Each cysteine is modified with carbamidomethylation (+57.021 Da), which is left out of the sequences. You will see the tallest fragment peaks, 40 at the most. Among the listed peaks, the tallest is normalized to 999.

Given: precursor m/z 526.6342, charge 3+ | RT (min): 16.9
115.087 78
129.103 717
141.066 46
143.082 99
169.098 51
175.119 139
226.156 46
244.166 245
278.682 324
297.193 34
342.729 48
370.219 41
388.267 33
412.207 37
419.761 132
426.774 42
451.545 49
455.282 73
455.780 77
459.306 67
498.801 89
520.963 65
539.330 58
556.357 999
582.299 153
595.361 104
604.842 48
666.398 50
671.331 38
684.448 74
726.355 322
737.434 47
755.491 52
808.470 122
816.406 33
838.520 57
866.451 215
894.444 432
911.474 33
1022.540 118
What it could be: {"AAARPDSGPAKPAAK(me)R": "85%", "another sequence or form": "15%"}
Chemical formula: C67H116N24O20
Theoretical neutral mass: 1576.8798 Da
Error: +0.6 ppm
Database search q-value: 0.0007
Observed mass: 1576.881 Da
Residues the ladder does not order: A3-R4, P5-D6, A14-K15
Fragment matches:
115.087 → a2
143.082 → b2
169.098 → int. PA
175.119 → y1
226.156 → int. KP
278.682 → y5(2+)
297.193 → int. PAK
342.729 → y6(2+)
370.219 → b4
388.267 → y3
412.207 → b9(2+)
426.774 → y8(2+)
455.282 → y9(2+)
455.780 → y9(2+) M+1
459.306 → y4
498.801 → y10(2+)
520.963 → prec-NH3(3+)
539.330 → y5-NH3
556.357 → y5
582.299 → b6
604.842 → y12(2+)
684.448 → y6
726.355 → b8
755.491 → y7
866.451 → a10
894.444 → b10
1022.540 → b11

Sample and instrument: The sample was prepared from Burkholderia sp. H5.7(2011). Protease for the digest: trypsin. Spectrometer: Q Exactive.